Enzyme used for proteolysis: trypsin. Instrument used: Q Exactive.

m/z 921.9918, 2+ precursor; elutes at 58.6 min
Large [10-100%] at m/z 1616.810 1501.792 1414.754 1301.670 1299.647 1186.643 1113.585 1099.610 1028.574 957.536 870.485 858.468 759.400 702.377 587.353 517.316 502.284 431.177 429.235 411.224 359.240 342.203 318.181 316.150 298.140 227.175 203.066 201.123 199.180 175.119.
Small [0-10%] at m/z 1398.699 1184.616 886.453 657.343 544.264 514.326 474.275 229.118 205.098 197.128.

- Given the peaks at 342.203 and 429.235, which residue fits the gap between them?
  Gap 87.032: serine (S), residue mass 87.032.

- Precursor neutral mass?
  Neutral mass: 1841.969 Da; formula: (m/z − 1.00728) × 2.

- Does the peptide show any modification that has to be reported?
  None to report.

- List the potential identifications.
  {"LLDSLDSAAVVGDLDALR": "99%"}

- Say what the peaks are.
  175.119 → y1
359.240 → y3
587.353 → y5
702.377 → y6
759.400 → y7
858.468 → y8
957.536 → y9
1028.574 → y10
1099.610 → y11
1186.643 → y12
1301.670 → y13
1414.754 → y14
1501.792 → y15
1616.810 → y16
227.175 → b2
342.203 → b3
429.235 → b4
657.343 → b6
886.453 → b9
411.224 → b4-H2O
199.180 → a2
201.123 → SL internal
203.066 → DS internal
229.118 → LD internal
298.140 → LDS-H2O internal
316.150 → LDS internal
431.177 → DSLD internal
Looks chimeric with: GFLAGVDAGWGGPAAWAIK/2 at m/z 922.48, with b2 205.098, b3 318.181, y4 517.316, y9 870.485, y11 1113.585, y12 1184.616, y13 1299.647